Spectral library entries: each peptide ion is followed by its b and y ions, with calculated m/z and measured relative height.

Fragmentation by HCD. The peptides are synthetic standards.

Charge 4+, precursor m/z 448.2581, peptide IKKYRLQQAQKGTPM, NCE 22
• mass 150.06 | y 12 | label y1
• mass 242.19 | y 2 | label b2
• mass 247.11 | y 14 | label y2
• mass 353.55 | y 2 | label b8+++
• mass 377.23 | y 3 | label b9+++
• mass 419.92 | y 1 | label b10+++
• mass 515.31 | y 100 | label b13+++
• mass 529.83 | y 3 | label b8++
• mass 547.66 | y 24 | label b14+++
• mass 565.35 | y 2 | label b9++
• mass 629.37 | y 3 | label b10++
• mass 661.33 | y 2 | label y6
• mass 693.42 | y 1 | label b11++

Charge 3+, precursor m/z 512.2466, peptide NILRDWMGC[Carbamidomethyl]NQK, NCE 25
• mass 147.11 | y 4 | label y1
• mass 228.13 | y 9 | label b2
• mass 303.64 | y 3 | label y5++
• mass 369.16 | y 3 | label y6++
• mass 389.21 | y 2 | label y3
• mass 549.24 | y 3 | label y4
• mass 597.76 | y 7 | label y9++
• mass 606.27 | y 36 | label y5
• mass 612.35 | y 2 | label b5
• mass 654.30 | y 100 | label y10++
• mass 710.84 | y 6 | label y11++
• mass 737.31 | y 6 | label y6
• mass 798.43 | y 6 | label b6

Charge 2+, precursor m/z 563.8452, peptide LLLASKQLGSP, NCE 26
• mass 116.07 | y 87 | label y1
• mass 203.10 | y 25 | label y2
• mass 227.18 | y 100 | label b2
• mass 340.26 | y 30 | label b3
• mass 462.80 | y 11 | label b9++
• mass 716.39 | y 38 | label y7
• mass 787.43 | y 71 | label y8
• mass 867.57 | y 15 | label b8
• mass 900.51 | y 100 | label y9
• mass 924.59 | y 17 | label b9
• mass 1011.62 | y 58 | label b10